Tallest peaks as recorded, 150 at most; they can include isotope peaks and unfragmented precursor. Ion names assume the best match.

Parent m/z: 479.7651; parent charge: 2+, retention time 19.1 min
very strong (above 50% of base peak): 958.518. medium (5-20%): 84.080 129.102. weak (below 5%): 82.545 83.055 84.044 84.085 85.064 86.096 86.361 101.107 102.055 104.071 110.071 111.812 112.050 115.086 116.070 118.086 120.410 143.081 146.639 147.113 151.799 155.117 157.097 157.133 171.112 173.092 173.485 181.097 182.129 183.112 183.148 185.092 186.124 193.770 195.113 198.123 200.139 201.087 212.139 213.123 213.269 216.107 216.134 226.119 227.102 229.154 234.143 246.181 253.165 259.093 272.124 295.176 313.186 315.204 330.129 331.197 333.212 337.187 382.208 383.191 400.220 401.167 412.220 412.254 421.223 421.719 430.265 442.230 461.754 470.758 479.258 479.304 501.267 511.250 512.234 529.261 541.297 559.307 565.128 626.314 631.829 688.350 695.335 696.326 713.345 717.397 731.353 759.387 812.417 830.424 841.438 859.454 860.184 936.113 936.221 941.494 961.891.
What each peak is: 118.09 y1 +V, 246.18 y2 +K, 333.21 y3 +S, 430.27 y4 +P, 559.31 y5 +E, 688.35 y6 +E, 759.39 y7 +A, 830.42 y8 +A, 200.14 b2 +KA, 400.22 b4 +AE, 529.26 b5 +E, 626.31 b6 +P, 713.35 b7 +S, 841.44 b8 +K, 421.22 b8^2+, 229.15 y2-NH3, 315.20 y3-H2O, 412.25 y4-H2O, 541.30 y5-H2O, 812.42 y8-H2O, 182.13 b2-H2O, 183.11 b2-NH3, 253.17 b3-H2O, 382.21 b4-H2O, 383.19 b4-NH3, 511.25 b5-H2O, 512.23 b5-NH3, 695.34 b7-H2O, 412.22 b8-H2O^2+, 101.11 a1, 501.27 a5, 470.76 precursor-H2O^2+, 958.52 precursor, 84.04 imm(E-H2O), 84.08 imm(K-NH3), 102.06 imm(E)
ID: KAAEEPSKV [probable, 90%]
Modifications: none
Chemical formula: C41H71N11O15
Calculated monoisotopic mass: 957.5131 Da
Mass error: +2.6 ppm
Explained intensity: 78%
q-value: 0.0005
From protein: Myristoylated alanine-rich C-kinase substrate (MARCKS, P29966)
Position in protein: 256-264
Neutral mass: 957.516 Da
Stretches of unproven order: none

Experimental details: Species of origin: Homo sapiens. Conditions of this sample: run type: fraction series; strain: SK-N-MC expressing HLA-A*02:01; material: cells; health: Ewing sarcoma; treatment: untreated; extract: HLA class I peptides (bb7.2 immunoprecipitation); fraction: 8. Enzyme field: none; sample not digested. The mass spectrometer was Orbitrap Fusion.